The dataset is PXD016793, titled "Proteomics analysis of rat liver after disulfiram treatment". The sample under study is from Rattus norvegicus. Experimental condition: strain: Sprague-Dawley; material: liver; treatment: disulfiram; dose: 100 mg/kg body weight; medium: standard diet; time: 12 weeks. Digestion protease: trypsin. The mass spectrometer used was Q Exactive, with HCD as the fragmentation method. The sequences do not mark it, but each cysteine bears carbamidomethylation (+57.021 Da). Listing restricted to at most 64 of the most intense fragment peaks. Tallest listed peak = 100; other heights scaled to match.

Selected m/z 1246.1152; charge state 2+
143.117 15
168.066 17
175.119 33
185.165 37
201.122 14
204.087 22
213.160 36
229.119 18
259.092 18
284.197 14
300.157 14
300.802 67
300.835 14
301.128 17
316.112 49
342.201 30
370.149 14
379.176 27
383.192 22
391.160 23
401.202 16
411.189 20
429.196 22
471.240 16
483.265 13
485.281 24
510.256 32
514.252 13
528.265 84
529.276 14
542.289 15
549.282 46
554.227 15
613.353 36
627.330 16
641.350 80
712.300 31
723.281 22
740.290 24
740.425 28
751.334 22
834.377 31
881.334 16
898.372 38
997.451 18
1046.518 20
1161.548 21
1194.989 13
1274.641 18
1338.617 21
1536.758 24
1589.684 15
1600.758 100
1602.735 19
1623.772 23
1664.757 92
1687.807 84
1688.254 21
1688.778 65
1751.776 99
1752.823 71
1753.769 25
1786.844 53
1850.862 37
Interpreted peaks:
m/z 175.119: y1+
m/z 379.176: y3+
m/z 549.282: y5+
m/z 751.334: y7+
m/z 898.372: y8+
m/z 997.451: y9+
m/z 1338.617: y12+
m/z 1664.757: y15+
m/z 1751.776: y16+
m/z 1850.862: y17+
m/z 213.160: b2+
m/z 342.201: b3+
m/z 471.240: b4+
m/z 528.265: b5+
m/z 641.350: b6+
m/z 740.425: b7+
m/z 485.281: y5-CH4SO+
m/z 834.377: y8-CH4SO+
m/z 881.334: y8-NH3+
m/z 1161.548: y11-CH4SO+
m/z 1274.641: y12-CH4SO+
m/z 1600.758: y15-CH4SO+
m/z 510.256: b5-H2O+
m/z 185.165: a2+
m/z 613.353: a6+
m/z 300.157: internal EGI
m/z 316.112: internal EEG
m/z 429.196: internal EEGI
Best match: LVEEGIVSPNDLDLVM[Oxidation]SDGLGM[Oxidation]R
Certainty: 0.90
Calculated monoisotopic mass: 2490.1982 Da
Share of listed intensity explained: 55%
Cleavages seen: 14 of 22
Source protein: Lambda-crystallin homolog (Cryl1, Q811X6)
Residues: 209-231
Residues the ladder does not order: L1-V2, P9-D11, L12-L14, S17-D18, G19-L20, G21-M22